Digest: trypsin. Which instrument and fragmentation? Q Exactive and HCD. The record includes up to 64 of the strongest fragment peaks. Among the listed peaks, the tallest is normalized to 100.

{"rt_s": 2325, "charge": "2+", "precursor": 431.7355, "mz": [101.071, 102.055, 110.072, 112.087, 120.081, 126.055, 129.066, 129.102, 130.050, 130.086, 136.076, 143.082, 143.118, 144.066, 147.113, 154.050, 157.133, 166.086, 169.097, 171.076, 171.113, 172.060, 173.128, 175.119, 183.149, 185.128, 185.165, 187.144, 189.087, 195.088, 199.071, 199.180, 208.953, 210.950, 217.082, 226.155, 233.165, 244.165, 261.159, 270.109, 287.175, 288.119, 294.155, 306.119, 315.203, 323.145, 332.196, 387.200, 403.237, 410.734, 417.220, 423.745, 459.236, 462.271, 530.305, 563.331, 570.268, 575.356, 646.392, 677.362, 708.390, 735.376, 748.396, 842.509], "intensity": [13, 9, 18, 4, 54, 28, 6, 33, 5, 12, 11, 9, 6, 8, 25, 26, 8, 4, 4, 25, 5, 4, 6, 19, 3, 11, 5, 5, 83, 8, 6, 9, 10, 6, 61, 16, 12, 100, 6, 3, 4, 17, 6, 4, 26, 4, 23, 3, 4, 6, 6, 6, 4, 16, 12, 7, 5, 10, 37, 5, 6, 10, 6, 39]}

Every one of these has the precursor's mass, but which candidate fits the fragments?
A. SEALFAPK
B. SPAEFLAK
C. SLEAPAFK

SEALFAPK, option A.

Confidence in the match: firm
Fragment ions: y(2) (244.165), a(2) (189.087), b(2) (217.082), immonium F (120.081), y(6) (646.392), y(1)-H2O (129.102), y(3) (315.203), y(1) (147.113), int. ALF (332.196), b(3) (288.119), y(2)-H2O (226.155), y(4) (462.271), y(1)-NH3 (130.086), int. LF-CO (233.165), int. AL (185.128), y(5) (575.356), immonium E (102.055), int. AL-CO (157.133), b(2)-H2O (199.071), int. LF (261.159), int. ALFA (403.237), int. AP (169.097), b(3)-H2O (270.109)